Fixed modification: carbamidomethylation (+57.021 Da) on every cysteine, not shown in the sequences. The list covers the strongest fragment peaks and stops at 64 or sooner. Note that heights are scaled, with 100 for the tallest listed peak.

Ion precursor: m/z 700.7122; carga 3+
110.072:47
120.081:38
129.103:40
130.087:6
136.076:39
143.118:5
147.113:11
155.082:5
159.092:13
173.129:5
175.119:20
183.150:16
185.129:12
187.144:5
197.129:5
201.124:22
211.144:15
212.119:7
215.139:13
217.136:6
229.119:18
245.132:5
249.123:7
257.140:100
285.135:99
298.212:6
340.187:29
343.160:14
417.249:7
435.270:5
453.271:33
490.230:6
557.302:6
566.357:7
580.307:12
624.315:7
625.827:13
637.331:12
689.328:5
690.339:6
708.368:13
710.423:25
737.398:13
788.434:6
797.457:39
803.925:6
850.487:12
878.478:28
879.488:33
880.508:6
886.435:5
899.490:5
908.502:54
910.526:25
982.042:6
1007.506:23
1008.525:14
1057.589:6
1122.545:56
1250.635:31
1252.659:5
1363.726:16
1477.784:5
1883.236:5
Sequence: HFPLELLKDEGLQYLER 99%
Modifications: none; Elemental formula: C97H150N24O28; Theoretical neutral mass: 2099.1051 Da; Error: +4.6 ppm; Intensity explained: 65%; Backbone bonds with an ion: 12 of 16; Source protein: Leucine-rich repeat-containing protein 28 (LRRC28, Q86X40); Residues: 29-45; Taxon: Homo sapiens; Observed mass: 2099.115 Da; Order not shown by the fragments: P3-E5, G11-L12, L15-E16
Peaks accounted for: 110.072 (imm. H); 120.081 (imm. F); 136.076 (imm. Y); 175.119 (y1); 183.150 (int. PL-CO); 211.144 (int. PL); 217.136 (int. FP-CO); 245.132 (int. FP); 257.140 (a2); 285.135 (b2); 340.187 (int. PLE); 417.249 (y3); 453.271 (int. PLEL); 566.357 (int. PLELL); 580.307 (y4); 624.315 (b5); 625.827 (y10++); 708.368 (y5); 737.398 (b6); 850.487 (b7); 878.478 (y7); 899.490 (y15-H2O++); 908.502 (y15++); 982.042 (y16++); 1007.506 (y8); 1122.545 (y9); 1250.635 (y10); 1363.726 (y11)

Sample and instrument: Species of origin: Homo sapiens. For these spectra the fragmentation method was HCD.